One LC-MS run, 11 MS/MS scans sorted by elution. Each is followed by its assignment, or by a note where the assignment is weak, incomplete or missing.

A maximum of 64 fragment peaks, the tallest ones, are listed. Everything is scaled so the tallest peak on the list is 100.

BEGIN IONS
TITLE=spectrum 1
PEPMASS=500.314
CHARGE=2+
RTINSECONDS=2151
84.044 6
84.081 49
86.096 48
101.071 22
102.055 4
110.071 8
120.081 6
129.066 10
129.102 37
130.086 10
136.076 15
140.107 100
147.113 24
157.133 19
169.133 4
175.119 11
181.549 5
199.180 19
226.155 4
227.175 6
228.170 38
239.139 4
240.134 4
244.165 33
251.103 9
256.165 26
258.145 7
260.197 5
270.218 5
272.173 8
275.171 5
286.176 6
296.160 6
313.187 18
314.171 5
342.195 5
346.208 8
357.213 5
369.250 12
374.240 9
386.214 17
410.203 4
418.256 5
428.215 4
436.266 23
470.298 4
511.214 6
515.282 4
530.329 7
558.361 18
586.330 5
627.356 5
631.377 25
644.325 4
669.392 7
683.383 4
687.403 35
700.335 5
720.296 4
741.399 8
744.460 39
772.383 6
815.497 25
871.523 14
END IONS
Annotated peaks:
* 147.11 = y1
* 275.17 = y2
* 346.21 = y3
* 530.33 = y4
* 631.38 = y5
* 744.46 = y6
* 815.50 = y7
* 256.17 = b2
* 369.25 = b3
* 470.30 = b4
* 129.10 = y1-H2O
* 130.09 = y1-NH3
* 258.15 = y2-NH3
* 239.14 = b2-NH3
* 418.26 = b7-H2O^2
* 157.13 = a1
* 228.17 = a2
* 286.18 = AIT internal
* 357.21 = TK[+56.0262]A internal
* 84.04 = immonium Q-NH3
* 84.08 = immonium K-NH3
* 86.10 = immonium L/I
* 101.07 = immonium Q
Leading candidate: K[+56.0262]AITK[+56.0262]AQK - very likely

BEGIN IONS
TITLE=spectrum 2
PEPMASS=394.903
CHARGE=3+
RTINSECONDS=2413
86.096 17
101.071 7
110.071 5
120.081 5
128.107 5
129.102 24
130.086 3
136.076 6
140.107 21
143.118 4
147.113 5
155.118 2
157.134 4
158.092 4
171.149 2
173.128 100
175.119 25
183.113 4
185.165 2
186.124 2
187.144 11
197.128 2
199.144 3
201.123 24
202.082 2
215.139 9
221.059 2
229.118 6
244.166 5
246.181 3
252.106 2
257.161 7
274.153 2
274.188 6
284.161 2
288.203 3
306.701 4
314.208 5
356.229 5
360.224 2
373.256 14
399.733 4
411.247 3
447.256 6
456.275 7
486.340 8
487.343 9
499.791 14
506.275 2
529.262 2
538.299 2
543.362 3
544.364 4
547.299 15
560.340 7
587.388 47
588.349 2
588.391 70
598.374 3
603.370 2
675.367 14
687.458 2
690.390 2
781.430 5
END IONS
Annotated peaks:
* 175.12 = y1
* 306.70 = y4^2
* 399.73 = y6^2
* 456.28 = y7^2
* 499.79 = y8^2
* 158.09 = y1-NH3
* 411.25 = y3-NH3
* 781.43 = y6-NH3
* 157.13 = a1
* 244.17 = a2
* 86.10 = immonium L/I
Leading candidate: K[+56.0262]SLGEK[+56.0262]PRR - likely

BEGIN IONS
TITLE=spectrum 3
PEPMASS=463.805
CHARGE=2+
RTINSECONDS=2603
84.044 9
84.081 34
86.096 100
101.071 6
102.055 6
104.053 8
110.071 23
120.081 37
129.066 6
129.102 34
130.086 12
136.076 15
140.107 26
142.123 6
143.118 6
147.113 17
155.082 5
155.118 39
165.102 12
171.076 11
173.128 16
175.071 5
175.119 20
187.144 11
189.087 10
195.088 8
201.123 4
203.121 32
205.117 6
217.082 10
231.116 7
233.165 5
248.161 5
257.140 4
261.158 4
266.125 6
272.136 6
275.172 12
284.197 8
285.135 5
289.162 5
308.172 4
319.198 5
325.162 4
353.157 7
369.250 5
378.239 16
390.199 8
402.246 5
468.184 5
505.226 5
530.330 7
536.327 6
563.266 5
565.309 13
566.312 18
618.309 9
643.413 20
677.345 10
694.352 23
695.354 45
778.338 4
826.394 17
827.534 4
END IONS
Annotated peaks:
* 147.11 = y1
* 275.17 = y3
* 530.33 = y5
* 643.41 = y6
* 827.53 = y7
* 284.20 = b2
* 129.10 = y1-H2O
* 130.09 = y1-NH3
* 369.25 = K[+56.0262]LA internal
* 84.08 = immonium K-NH3
* 86.10 = immonium L/I
Leading candidate: VK[+56.0262]LAK[+56.0262]AGK - likely

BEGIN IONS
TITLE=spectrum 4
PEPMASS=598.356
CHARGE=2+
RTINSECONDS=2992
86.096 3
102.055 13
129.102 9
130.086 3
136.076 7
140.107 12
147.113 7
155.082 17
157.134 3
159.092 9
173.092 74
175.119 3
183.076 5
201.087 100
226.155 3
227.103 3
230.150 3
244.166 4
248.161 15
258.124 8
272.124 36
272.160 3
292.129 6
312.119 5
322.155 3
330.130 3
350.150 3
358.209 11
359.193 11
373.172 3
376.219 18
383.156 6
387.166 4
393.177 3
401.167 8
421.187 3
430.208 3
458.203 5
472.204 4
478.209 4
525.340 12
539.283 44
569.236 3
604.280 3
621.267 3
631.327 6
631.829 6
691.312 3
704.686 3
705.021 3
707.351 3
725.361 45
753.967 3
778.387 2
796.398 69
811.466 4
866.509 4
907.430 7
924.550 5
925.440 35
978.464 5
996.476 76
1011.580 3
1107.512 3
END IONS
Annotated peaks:
* 147.11 = y1
* 525.34 = y4
* 811.47 = y7
* 924.55 = y8
* 1011.58 = y9
* 272.16 = b2
* 129.10 = y1-H2O
* 130.09 = y1-NH3
* 157.13 = a1
* 244.17 = a2
* 86.10 = immonium L/I
Leading candidate: K[+56.0262]SLGTQPPK[+56.0262]K - toss-up

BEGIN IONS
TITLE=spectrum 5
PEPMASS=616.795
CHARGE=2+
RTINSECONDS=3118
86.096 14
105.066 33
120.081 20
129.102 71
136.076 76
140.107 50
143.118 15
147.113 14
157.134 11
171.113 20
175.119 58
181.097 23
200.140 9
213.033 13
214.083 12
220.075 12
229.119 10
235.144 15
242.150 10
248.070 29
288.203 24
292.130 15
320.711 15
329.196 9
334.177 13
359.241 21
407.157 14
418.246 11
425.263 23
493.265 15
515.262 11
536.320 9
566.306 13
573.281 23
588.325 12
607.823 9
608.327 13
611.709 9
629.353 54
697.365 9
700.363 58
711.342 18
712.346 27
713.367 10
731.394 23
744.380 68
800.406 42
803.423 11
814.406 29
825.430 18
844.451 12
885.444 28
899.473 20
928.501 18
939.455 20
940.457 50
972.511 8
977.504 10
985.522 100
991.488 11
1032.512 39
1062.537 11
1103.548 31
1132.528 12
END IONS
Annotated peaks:
* 175.12 = y1
* 288.20 = y2
* 425.26 = y3
* 629.35 = y5
* 744.38 = y6
* 928.50 = y7
* 985.52 = y8
* 493.27 = y8^2
* 573.28 = y9^2
* 248.07 = b2
* 220.08 = a2
* 86.10 = immonium L/I
* 120.08 = immonium F
Leading candidate: SC[+57.0215]GK[+56.0262]DGFHIR - very likely

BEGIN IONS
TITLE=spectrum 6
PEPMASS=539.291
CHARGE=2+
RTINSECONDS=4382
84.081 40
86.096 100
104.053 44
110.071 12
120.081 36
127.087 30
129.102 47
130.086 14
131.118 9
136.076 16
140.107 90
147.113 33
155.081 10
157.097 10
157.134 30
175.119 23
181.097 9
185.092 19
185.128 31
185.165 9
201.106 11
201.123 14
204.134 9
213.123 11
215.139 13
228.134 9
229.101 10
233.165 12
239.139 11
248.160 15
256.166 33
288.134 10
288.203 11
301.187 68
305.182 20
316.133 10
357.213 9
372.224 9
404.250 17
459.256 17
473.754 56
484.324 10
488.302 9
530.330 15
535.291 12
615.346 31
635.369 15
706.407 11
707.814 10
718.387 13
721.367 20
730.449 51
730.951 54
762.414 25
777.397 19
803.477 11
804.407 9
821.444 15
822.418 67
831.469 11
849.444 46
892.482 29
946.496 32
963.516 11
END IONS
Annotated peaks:
* 147.11 = y1
* 248.16 = y2
* 305.18 = y3
* 404.25 = y4
* 535.29 = y5
* 721.37 = y6
* 822.42 = y7
* 256.17 = b2
* 357.21 = b3
* 129.10 = y1-H2O
* 130.09 = y1-NH3
* 804.41 = y7-H2O
* 239.14 = b2-NH3
* 84.08 = immonium K-NH3
* 104.05 = immonium M
Leading candidate: AK[+56.0262]TWMVGTK - very likely

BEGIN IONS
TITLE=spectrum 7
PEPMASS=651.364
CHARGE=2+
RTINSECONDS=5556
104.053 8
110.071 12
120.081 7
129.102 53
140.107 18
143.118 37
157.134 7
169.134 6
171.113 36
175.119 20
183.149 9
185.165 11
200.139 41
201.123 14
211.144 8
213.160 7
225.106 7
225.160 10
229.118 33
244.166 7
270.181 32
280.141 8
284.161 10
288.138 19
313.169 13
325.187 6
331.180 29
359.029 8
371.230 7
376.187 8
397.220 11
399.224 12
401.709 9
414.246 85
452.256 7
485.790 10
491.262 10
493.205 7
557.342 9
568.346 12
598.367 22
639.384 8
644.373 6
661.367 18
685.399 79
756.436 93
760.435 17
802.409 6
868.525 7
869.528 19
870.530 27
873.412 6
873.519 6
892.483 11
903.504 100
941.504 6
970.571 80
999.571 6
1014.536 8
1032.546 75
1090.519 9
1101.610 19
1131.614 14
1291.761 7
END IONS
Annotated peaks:
* 175.12 = y1
* 414.25 = y4
* 598.37 = y5
* 685.40 = y6
* 756.44 = y7
* 903.50 = y8
* 452.26 = y8^2
* 1032.55 = y9
* 1131.61 = y10
* 171.11 = b2
* 270.18 = b3
* 399.22 = b4
* 397.22 = y4-NH3
* 1014.54 = y9-H2O
* 143.12 = a2
* 371.23 = a4
* 185.17 = IV-CO internal
* 201.12 = VE-CO internal
* 213.16 = IV internal
* 229.12 = VE internal
* 376.19 = VEF internal
* 120.08 = immonium F
Leading candidate: GIVEFASK[+56.0262]PAAR - very likely

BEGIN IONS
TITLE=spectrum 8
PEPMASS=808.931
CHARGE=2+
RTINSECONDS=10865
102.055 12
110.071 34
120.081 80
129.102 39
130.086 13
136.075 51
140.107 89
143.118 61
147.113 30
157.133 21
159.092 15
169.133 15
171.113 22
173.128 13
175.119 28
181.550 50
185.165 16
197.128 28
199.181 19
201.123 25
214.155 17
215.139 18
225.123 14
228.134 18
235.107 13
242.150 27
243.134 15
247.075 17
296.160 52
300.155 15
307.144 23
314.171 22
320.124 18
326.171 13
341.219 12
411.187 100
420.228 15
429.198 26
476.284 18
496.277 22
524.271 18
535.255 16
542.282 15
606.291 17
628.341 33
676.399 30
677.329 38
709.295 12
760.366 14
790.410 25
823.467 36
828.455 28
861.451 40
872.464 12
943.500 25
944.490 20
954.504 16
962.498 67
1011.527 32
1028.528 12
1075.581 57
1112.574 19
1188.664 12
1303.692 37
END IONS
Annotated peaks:
* 147.11 = y1
* 307.14 = y2
* 420.23 = y3
* 535.26 = y4
* 606.29 = y5
* 677.33 = y6
* 790.41 = y7
* 861.45 = y8
* 962.50 = y9
* 1075.58 = y10
* 1188.66 = y11
* 1303.69 = y12
* 314.17 = b2
* 429.20 = b3
* 542.28 = b4
* 129.10 = y1-H2O
* 130.09 = y1-NH3
* 944.49 = y9-H2O
* 296.16 = b2-H2O
* 411.19 = b3-H2O
* 524.27 = b4-H2O
* 102.06 = a1
* 300.16 = ADL internal
Leading candidate: EK[+56.0262]DILTAIAADLC[+57.0215]K - very likely

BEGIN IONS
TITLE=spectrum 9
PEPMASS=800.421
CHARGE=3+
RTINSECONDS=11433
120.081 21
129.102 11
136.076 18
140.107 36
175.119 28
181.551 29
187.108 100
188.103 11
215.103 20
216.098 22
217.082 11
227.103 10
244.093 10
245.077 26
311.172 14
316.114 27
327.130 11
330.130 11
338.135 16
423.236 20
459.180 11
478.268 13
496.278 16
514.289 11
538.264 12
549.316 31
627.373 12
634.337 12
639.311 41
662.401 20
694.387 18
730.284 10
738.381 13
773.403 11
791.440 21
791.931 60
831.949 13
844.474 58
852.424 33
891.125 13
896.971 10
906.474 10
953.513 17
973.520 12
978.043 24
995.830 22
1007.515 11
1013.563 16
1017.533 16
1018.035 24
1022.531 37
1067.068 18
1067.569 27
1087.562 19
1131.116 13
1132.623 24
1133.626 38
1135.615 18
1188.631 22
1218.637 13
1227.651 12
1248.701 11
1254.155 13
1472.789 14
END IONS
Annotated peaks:
* 175.12 = y1
* 634.34 = y5
* 844.47 = y7
* 973.52 = y8
* 1087.56 = y9
* 1135.62 = y19^2
* 514.29 = b4
* 627.37 = b5
* 496.28 = b4-H2O
* 120.08 = immonium F
Leading candidate: ELSK[+56.0262]IPMPVNFNEPLSMLQR - toss-up

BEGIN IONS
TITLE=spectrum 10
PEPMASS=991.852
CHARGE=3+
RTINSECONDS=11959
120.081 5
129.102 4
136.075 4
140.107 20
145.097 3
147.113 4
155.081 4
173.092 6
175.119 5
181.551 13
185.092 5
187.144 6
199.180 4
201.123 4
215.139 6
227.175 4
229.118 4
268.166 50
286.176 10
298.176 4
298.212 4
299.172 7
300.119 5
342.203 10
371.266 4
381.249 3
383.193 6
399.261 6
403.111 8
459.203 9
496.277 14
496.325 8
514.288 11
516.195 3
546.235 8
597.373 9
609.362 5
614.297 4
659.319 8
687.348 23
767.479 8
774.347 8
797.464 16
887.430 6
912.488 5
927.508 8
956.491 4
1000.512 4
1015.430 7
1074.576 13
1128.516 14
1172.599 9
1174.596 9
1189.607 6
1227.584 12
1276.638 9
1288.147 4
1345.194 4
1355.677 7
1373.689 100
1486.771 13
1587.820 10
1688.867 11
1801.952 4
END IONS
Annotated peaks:
* 147.11 = y1
* 496.33 = y4
* 597.37 = y5
* 767.48 = y7
* 927.51 = y8
* 1074.58 = y9
* 1189.61 = y10
* 1276.64 = y11
* 1373.69 = y12
* 687.35 = y12^2
* 1486.77 = y13
* 1587.82 = y14
* 1688.87 = y15
* 1801.95 = y16
* 1288.15 = y22^2
* 173.09 = b2
* 286.18 = b3
* 399.26 = b4
* 514.29 = b5
* 1172.60 = b10
* 129.10 = y1-H2O
* 1355.68 = y12-H2O
* 155.08 = b2-H2O
* 268.17 = b3-H2O
* 381.25 = b4-H2O
* 496.28 = b5-H2O
* 609.36 = b6-H2O
* 145.10 = a2
* 371.27 = a4
* 185.09 = PS internal
* 187.14 = TI-CO internal
* 199.18 = IL-CO internal
* 201.12 = LS internal
* 215.14 = TI internal
* 227.18 = IL internal
* 229.12 = LD internal
* 298.18 = LPS internal
* 298.21 = K[+56.0262]L internal
* 299.17 = NK[+56.0262] internal
* 300.12 = PSD internal
* 342.20 = ILD internal
* 459.20 = C[+57.0215]NK[+56.0262] internal
* 546.24 = SC[+57.0215]NK[+56.0262] internal
* 120.08 = immonium F
Leading candidate: ATILDLSC[+57.0215]NK[+56.0262]LTTLPSDFC[+57.0215]GLTHLVK - very likely

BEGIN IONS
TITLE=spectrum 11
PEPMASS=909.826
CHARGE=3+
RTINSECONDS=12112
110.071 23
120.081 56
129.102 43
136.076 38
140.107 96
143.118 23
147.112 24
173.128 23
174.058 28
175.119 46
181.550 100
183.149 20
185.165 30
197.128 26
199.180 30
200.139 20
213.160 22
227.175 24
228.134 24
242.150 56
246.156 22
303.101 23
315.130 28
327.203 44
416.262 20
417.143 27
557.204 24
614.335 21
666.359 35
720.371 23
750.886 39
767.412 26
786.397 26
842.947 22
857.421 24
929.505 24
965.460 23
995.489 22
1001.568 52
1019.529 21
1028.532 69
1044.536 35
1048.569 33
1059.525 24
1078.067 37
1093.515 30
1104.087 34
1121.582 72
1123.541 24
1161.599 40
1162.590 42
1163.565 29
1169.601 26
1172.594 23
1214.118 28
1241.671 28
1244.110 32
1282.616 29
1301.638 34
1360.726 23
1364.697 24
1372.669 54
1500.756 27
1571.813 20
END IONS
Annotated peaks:
* 1001.57 = y8
* 1161.60 = y9
* 614.34 = b6
* 1169.60 = b13
* 1048.57 = y20-NH3^2
* 143.12 = a2
Leading candidate: GLLC[+57.0215]GLGAGVAEAVVVVC[+57.0215]PMETIKVK[+56.0262] selected as M+1 - long shot or GLLC[+57.0215]GLGAGVAEAVVVVC[+57.0215]PMETIK[+56.0262]VK selected as M+1 - long shot
Same sequence; the site is what is uncertain.

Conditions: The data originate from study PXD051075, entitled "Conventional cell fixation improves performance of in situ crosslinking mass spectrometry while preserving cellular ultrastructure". Organisms in this study: Escherichia coli and Homo sapiens. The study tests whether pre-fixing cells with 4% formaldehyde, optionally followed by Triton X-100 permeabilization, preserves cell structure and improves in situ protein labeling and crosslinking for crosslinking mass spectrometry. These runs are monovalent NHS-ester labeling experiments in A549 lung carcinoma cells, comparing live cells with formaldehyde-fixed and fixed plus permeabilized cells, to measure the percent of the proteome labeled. Digestion: trypsin. Instrument used: Orbitrap Eclipse. Fragmentation used: HCD.